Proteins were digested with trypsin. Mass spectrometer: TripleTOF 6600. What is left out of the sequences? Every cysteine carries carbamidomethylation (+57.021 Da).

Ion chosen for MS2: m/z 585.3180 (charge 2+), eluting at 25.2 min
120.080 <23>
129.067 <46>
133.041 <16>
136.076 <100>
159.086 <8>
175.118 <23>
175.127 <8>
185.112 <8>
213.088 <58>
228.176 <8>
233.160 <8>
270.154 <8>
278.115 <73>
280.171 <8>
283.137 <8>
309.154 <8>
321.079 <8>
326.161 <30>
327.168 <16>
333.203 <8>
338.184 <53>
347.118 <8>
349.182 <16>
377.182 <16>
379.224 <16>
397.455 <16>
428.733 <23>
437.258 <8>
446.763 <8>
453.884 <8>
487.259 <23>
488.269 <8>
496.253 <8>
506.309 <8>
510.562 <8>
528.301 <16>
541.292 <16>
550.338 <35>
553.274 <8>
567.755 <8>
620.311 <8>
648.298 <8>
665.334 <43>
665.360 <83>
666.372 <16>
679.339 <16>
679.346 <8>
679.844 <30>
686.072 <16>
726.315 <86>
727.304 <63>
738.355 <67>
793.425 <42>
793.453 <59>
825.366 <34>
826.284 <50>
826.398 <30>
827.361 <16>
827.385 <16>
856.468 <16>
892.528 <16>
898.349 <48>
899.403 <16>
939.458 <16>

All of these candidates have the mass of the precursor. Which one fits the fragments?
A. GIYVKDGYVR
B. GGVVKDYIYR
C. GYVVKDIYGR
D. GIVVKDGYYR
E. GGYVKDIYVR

Answer: E
In terms of matched b and y ions, the counts are 2 for A, 3 for B, 1 for C, 2 for D and 11 for E.

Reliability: 99%
Labelled peaks: 175.118 y1, 437.258 y3, 550.338 y4, 665.360 y5, 793.453 y6, 892.528 y7, 446.763 y7++, 528.301 y8++, 278.115 b3, 377.182 b4, 620.311 b6, 487.259 b5-H2O, 488.269 b5-NH3, 349.182 a4, 136.076 Imm-Y, 666.372 y5 M+1